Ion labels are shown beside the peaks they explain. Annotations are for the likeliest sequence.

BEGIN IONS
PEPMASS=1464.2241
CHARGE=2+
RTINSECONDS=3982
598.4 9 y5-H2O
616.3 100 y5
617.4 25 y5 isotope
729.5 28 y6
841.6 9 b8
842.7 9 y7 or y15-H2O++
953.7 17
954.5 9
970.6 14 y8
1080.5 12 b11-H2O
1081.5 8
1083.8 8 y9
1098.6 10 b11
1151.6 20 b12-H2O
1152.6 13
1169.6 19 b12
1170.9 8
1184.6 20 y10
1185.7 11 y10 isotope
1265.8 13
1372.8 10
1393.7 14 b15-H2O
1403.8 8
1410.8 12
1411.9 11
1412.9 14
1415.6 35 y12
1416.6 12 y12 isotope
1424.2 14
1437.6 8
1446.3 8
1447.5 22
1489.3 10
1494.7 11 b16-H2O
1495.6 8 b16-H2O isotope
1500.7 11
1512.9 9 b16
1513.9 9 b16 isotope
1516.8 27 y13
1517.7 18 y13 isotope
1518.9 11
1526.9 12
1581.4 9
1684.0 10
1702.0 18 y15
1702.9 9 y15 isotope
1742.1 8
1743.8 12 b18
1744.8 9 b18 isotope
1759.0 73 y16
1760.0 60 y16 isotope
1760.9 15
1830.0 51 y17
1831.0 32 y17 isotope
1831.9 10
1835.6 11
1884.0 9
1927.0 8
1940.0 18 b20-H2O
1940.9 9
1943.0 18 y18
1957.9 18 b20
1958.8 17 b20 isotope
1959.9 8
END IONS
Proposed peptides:
1. SPQAQDTLGSLAGGQTGC(pam)TIQLLPEQDK (confidence 40%)
2. anything else (confidence 60%)
Neutral mass: 2926.434 Da

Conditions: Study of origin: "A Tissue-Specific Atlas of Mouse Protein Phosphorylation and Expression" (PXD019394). Source organism: Mus musculus. Experimental condition: run type: fraction series; material: brain; extract: whole proteome, in-gel tryptic digest; fraction: 1. Proteins were proteolysed with trypsin. Fragmentation by CID; spectra measured on LTQ Orbitrap. Low-resolution MS/MS; allow 0.5 m/z on fragment masses.